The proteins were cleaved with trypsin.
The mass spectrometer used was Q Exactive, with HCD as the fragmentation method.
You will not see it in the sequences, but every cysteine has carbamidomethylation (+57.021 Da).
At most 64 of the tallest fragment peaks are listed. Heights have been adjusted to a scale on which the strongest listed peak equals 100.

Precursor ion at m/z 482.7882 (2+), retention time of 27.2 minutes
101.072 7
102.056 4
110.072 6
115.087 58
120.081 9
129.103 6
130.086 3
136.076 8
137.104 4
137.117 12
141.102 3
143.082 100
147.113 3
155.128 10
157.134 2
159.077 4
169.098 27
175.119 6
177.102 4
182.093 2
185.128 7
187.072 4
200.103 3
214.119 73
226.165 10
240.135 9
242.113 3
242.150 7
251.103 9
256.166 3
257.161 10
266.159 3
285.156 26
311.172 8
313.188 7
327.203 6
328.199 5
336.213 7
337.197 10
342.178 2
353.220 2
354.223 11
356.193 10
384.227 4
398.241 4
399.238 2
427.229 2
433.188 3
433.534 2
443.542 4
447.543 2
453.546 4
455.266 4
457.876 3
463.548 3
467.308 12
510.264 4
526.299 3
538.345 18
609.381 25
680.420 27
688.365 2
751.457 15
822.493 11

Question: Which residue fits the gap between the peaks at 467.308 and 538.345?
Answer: The observed gap, 71.037, agrees with the residue mass of alanine (A), 71.037.

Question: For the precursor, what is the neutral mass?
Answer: Take the m/z, subtract 1.00728, multiply what remains by 2, and you get 963.562 Da.

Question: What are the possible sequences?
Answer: AAAAAAALQAK(+8.01)
Estimated confidence: firm
Other candidates: nothing close

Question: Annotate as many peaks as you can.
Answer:
| m/z | ion |
|---|---|
| 101.072 | Imm-Q |
| 115.087 | a2+ |
| 137.117 | y1-H2O+ |
| 143.082 | b2+ |
| 155.128 | y1+ |
| 157.134 | int(AL-CO) |
| 185.128 | int(AL) |
| 200.103 | int(QA) |
| 214.119 | b3+ |
| 226.165 | y2+ |
| 242.150 | int(LQ) |
| 256.166 | int(AAL) |
| 257.161 | a4+ |
| 285.156 | b4+ |
| 313.188 | int(ALQ) |
| 327.203 | int(AAAL) |
| 328.199 | a5+ |
| 336.213 | y3-H2O+ |
| 337.197 | y3-NH3+ |
| 354.223 | y3+ |
| 356.193 | b5+ |
| 384.227 | int(AALQ) |
| 399.238 | a6+ |
| 427.229 | b6+ |
| 467.308 | y4+ |
| 538.345 | y5+ |
| 609.381 | y6+ |
| 680.420 | y7+ |
| 751.457 | y8+ |
| 822.493 | y9+ |

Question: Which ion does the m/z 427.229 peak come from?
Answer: At m/z 427.229 the ion is b6+, which denotes the first 6 residues (AAAAAA), charge 1+.